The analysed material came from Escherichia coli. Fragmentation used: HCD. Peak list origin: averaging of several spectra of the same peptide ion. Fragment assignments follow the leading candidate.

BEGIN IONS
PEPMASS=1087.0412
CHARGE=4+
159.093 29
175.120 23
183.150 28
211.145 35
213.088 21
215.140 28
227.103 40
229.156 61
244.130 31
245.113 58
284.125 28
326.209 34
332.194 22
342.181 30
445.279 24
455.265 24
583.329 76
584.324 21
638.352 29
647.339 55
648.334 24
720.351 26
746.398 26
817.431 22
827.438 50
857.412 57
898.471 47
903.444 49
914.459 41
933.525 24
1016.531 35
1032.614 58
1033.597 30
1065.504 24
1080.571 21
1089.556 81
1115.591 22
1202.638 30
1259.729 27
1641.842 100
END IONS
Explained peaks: immonium W (159.093), internal VSG (244.130), y3 (332.194), y4 (445.279), y6 (647.339), y6+i (648.334), y7 (746.398), y8 (817.431), y9-NH3 (914.459), y11 (1089.556), y12 (1202.638)
Proposed sequence: LQSGGLGAILSTWLSN(+0.98)QQGN(+0.98)QSVSGEQLESALGTNAVSDLGQK
Certainty: 60%